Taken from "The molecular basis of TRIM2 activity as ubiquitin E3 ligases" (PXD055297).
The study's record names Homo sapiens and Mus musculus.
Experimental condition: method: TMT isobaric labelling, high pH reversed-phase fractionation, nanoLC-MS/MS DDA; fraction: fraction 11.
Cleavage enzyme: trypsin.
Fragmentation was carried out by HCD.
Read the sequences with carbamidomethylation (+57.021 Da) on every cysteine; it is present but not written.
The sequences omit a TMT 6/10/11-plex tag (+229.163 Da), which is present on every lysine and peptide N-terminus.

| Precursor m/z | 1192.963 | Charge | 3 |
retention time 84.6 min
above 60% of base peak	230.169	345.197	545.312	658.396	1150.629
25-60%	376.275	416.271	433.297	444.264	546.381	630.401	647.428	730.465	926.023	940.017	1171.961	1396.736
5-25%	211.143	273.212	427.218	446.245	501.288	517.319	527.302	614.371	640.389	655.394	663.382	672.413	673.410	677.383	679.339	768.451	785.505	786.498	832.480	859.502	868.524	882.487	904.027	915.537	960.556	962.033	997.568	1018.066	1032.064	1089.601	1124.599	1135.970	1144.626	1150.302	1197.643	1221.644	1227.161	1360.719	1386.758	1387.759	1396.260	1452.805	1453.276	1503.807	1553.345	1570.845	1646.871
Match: DVTLPLEAERPLVTDM[Oxidation]TPSLETEM[Oxidation]TLGK, probability 90%
Modified residues: oxidation on M16 and oxidation on M24 | Cleavages seen: 13 of 27 | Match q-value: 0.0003 | Source protein: Microtubule-associated protein 4 (Map4, P27546) | Location: 431-458 | Order not shown by the fragments: P5-L6, A8-E9, P11-D15, M16-M24
Explained peaks:
545.312	b3
658.396	b4
345.197	b1
230.169	cleaved tag
940.017	b15(2+)
433.297	y2
444.264	b2
546.381	y3
376.275	y1
730.465	y5-64
630.401	y4-17
647.428	y4
416.271	a2
1387.759	y11-64 M+1
1386.758	y11-64
997.568	b7
960.556	y7-64
640.389	b4-18
868.524	b6
527.302	b3-18
677.383	b10(2+)
859.502	y6-64
1089.601	y8-64
211.143	int(LP)
427.218	int(PSLE)
1197.643	b9
517.319	a3